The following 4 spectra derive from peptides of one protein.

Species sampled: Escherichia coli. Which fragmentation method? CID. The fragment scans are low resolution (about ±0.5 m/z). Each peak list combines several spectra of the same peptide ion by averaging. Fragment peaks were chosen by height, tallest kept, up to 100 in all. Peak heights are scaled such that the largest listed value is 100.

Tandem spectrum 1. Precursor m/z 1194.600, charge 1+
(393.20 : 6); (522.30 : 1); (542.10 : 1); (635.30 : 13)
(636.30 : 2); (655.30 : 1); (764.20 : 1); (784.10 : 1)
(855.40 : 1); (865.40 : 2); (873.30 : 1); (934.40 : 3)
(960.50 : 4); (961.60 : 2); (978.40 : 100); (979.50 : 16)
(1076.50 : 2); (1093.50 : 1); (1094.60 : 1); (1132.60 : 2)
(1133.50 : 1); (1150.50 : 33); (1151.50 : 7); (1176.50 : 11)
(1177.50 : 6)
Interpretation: TDITELEAFR, secure, 99%
Marked peaks:
393.20	y3
635.30	y5
636.30	y5 13C
960.50	y8-H2O
961.60	y8-H2O 13C
978.40	y8
979.50	y8 13C
1176.50	precursor-H2O

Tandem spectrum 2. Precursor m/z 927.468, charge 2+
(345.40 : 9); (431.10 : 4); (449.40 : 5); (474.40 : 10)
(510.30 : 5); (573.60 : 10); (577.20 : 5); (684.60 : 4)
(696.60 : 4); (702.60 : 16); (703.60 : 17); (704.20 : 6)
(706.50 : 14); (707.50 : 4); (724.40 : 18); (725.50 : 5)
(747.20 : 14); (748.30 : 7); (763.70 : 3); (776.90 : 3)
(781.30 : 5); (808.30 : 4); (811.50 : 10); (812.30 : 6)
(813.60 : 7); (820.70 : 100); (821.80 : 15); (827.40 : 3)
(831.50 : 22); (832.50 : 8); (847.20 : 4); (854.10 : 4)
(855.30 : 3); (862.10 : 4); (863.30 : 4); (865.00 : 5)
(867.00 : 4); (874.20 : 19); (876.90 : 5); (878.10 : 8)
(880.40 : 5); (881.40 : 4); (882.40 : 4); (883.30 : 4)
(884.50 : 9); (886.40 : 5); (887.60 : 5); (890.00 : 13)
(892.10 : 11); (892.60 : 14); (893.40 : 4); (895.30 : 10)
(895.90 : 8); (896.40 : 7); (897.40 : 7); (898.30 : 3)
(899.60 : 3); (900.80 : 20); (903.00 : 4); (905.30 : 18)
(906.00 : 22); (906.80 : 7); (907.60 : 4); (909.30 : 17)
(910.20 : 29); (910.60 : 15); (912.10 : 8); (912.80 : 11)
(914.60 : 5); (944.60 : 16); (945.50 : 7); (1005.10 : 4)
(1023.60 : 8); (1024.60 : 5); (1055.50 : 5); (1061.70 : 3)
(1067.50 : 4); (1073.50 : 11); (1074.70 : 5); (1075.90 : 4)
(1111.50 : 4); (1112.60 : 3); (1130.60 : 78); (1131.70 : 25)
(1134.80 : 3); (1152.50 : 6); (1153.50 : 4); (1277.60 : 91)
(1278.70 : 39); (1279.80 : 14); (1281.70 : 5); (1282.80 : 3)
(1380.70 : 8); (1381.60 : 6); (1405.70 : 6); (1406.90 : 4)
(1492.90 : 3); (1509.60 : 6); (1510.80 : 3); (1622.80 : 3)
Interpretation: VDFSKFGEIEEVELGR, secure, 99%
Marked peaks:
345.40	y3
431.10	b4-H2O
449.40	b4
474.40	y4
573.60	y5
577.20	b5
702.60	y6
703.60	y12 2+
706.50	b6-H2O
724.40	b6
725.50	b6 13C
747.20	y13 2+
781.30	b7
820.70	y14 2+
831.50	y7
832.50	y7 13C
878.10	y15 2+
892.60	b8-H2O
910.60	b8
944.60	y8
945.50	y8 13C
1023.60	b9
1024.60	b9 13C
1055.50	y9-H2O
1073.50	y9
1074.70	y9 13C
1130.60	y10
1131.70	y10 13C
1152.50	b10
1153.50	b10 13C
1277.60	y11
1278.70	y11 13C
1281.70	b11
1282.80	b11 13C
1380.70	b12
1381.60	b12 13C
1405.70	y12
1509.60	b13

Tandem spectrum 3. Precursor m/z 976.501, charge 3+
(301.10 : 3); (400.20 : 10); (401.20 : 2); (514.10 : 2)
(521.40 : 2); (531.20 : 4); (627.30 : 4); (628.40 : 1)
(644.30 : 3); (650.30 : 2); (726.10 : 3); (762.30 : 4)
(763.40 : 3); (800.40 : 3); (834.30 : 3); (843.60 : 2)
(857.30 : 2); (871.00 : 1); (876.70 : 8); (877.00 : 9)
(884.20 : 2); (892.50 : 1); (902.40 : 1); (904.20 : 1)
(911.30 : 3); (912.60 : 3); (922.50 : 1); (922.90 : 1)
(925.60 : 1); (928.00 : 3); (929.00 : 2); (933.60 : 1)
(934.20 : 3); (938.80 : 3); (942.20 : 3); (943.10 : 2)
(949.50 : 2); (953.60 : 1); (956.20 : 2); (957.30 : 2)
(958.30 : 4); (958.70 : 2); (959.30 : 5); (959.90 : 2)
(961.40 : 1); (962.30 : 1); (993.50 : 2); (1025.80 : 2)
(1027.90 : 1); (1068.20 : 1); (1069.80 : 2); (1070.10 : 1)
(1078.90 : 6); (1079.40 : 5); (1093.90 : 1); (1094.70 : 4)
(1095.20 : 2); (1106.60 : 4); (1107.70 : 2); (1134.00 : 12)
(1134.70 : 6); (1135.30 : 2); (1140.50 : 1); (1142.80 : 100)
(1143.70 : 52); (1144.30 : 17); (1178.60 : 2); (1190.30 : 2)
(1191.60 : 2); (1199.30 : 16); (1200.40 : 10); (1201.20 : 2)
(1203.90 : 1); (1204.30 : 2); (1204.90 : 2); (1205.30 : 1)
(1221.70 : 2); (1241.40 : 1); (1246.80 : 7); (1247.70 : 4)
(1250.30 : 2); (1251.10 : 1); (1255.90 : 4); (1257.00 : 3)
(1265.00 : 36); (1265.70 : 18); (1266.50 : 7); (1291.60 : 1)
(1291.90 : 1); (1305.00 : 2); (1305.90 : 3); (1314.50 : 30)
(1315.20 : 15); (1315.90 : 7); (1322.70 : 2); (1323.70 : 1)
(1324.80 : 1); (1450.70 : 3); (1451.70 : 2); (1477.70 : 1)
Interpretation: NWVMIPHVTHFDKTDITELEAFRK, secure, 99%
Marked peaks:
301.10	b2
400.20	b3
401.20	b3 13C
521.40	y4
531.20	b4
627.30	b5-NH3
628.40	b5-NH3 13C
644.30	b5
726.10	y12 2+
876.70	y22 3+
1025.80	y17 2+
1106.60	y9
1107.70	y9 13C
1134.00	y19-H2O 2+ or y19-NH3 2+
1142.80	y19 2+
1199.30	y20 2+
1204.30	b20 2+
1265.00	y21 2+
1314.50	y22 2+
1322.70	y11
1323.70	y11 13C
1450.70	y12
1451.70	y12 13C

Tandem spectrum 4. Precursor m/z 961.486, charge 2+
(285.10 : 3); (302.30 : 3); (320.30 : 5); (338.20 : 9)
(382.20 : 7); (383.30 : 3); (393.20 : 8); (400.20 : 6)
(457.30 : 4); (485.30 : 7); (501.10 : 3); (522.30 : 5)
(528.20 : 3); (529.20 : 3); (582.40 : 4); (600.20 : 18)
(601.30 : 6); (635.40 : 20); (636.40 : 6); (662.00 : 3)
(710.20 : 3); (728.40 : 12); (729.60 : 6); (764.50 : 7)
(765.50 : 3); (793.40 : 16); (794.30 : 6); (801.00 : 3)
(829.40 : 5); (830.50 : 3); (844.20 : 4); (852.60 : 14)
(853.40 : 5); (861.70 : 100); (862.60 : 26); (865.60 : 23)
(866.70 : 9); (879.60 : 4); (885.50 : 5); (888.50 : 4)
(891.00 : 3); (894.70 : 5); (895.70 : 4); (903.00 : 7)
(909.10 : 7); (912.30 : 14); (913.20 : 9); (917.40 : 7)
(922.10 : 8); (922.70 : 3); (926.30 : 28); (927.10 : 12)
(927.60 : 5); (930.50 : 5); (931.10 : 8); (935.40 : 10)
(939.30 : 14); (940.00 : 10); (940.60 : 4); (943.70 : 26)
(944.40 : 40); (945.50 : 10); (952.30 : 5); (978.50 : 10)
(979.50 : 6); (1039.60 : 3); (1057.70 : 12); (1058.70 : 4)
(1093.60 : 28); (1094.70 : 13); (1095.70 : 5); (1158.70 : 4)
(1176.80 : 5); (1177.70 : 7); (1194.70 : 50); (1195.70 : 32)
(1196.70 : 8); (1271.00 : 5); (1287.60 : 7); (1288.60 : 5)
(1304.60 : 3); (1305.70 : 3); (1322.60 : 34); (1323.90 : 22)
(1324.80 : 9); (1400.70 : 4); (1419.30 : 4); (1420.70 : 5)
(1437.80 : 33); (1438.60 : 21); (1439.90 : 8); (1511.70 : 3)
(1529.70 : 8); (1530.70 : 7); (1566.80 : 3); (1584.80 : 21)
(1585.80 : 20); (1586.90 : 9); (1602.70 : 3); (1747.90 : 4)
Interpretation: VTHFDKTDITELEAFR, secure, 99%
Marked peaks:
320.30	b3-H2O
338.20	b3
393.20	y3
457.30	a4
485.30	b4
522.30	y4
582.40	b5-H2O
600.20	b5
601.30	b5 13C
635.40	y5
636.40	y5 13C
662.00	y11 2+
728.40	b6
729.60	b6 13C
764.50	y6
765.50	y6 13C
829.40	b7
830.50	b7 13C
852.60	y14-H2O 2+
861.70	y14 2+
865.60	y7
866.70	y7 13C
912.30	y15 2+
926.30	b8-H2O
927.60	b8-NH3
944.40	b8
945.50	b8 13C
978.50	y8
979.50	y8 13C
1039.60	b9-H2O
1057.70	b9
1058.70	b9 13C
1093.60	y9
1094.70	y9 13C
1158.70	b10
1177.70	y10-NH3
1194.70	y10
1195.70	y10 13C
1287.60	b11
1288.60	b11 13C
1305.70	y11-NH3
1322.60	y11
1400.70	b12
1420.70	y12-NH3
1437.80	y12
1511.70	b13-H2O
1529.70	b13
1530.70	b13 13C
1566.80	y13-H2O
1584.80	y13
1585.80	y13 13C
1747.90	b15

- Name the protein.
  Dihydrolipoyllysine-residue acetyltransferase component of pyruvate dehydrogenase complex (aceF, P06959).

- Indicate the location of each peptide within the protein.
  VDFSKFGEIEEVELGR (392-407), NWVMIPHVTHFDKTDITELEAFRK (419-442), VTHFDKTDITELEAFR (426-441), TDITELEAFR (432-441).

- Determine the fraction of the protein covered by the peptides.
  In residues: 40 of 630, or 6%.